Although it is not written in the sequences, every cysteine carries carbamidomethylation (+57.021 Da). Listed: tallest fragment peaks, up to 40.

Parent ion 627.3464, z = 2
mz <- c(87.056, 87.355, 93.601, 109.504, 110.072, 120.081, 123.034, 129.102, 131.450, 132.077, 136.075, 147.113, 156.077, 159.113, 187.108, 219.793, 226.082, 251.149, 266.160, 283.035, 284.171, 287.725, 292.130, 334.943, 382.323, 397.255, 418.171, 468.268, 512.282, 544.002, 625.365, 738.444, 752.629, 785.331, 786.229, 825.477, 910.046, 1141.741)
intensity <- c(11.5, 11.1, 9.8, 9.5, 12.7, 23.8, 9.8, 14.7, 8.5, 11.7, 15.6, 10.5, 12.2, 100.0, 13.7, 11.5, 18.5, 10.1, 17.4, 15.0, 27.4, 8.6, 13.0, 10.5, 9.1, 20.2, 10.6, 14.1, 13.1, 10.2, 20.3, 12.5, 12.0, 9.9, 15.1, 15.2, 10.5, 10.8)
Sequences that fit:
1. SVNQSLLDLHK (99%)
Modifications: none; Error: +0.6 ppm; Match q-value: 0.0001; From protein: Ferritin (fth1a, A0A671TR55); Protein's organism: Sparus aurata; Neutral mass: 1252.678 Da
Interpreted peaks: [(87.056, "immonium N"), (110.072, "immonium H"), (129.102, "y1-H2O"), (147.113, "y1"), (159.113, "a2"), (187.108, "b2"), (251.149, "internal LH"), (266.160, "y2-H2O"), (284.171, "y2"), (397.255, "y3"), (468.268, "y8-H2O++"), (512.282, "y4"), (625.365, "y5"), (738.444, "y6"), (825.477, "y7")]

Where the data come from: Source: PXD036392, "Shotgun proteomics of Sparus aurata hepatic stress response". The sample originates from Sparus aurata. Sample conditions: material: liver; trial: hypoxia; time: 48 h. Digestion protease: trypsin. Data acquired on Q Exactive.